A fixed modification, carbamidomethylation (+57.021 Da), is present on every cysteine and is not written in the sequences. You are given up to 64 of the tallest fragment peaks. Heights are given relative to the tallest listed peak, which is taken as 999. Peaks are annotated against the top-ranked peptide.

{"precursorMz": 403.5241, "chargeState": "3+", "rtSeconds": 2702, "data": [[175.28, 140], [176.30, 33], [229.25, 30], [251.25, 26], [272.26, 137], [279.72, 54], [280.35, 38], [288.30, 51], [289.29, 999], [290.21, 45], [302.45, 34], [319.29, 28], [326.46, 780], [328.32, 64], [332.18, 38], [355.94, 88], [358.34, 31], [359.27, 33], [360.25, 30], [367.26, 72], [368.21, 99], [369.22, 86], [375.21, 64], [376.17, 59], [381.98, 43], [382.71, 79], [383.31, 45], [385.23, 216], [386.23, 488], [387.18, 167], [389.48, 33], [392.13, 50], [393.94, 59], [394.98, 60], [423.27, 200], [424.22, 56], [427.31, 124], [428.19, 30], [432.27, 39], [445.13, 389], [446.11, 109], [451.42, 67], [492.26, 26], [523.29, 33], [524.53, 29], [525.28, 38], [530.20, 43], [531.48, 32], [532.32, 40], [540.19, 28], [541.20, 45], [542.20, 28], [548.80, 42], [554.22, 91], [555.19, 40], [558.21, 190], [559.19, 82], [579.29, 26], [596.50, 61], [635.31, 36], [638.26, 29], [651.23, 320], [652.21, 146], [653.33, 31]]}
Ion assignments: y3 +FEK (423.27), y4 +M (554.22), y5 +P (651.23), y5++ (326.46), y6++ +L (382.71), b3 +CFH (445.13), b4 +L (558.21), y3 13C (424.22), b3 13C (446.11), y4 13C (555.19), b4 13C (559.19), y5 13C (652.21)
Leading candidate: CFHLPMFEK
Estimated confidence: 99%
Elemental formula: C56H81N13O13S2
Monoisotopic mass: 1207.5518 Da
Mass error: -1.1 ppm
Explained intensity: 37%
Bond coverage: 4 of 8

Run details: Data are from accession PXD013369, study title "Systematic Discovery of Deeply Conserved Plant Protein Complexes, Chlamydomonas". The sample derives from Chlamydomonas reinhardtii. Native lysis (liquid N2 grinding, freeze-thaw, NP40 buffer, sonication) or CelLytic PN nuclear extraction; SEC (BioSep-SEC-s4000) or mixed-bed ion exchange (PolyWAX-PolyWAX-PolyCAT); trypsin digestion (SP3 or in solution); C18 desalting; 75 min topspeed CID LC-MS/MS on Orbitrap Fusion or Fusion Lumos. Experimental condition: run type: fraction series; material: whole cells; fraction: 50. Proteolysis: trypsin. The experiment used CID for fragmentation. Fragment masses are of low resolution, good to about 0.5 m/z.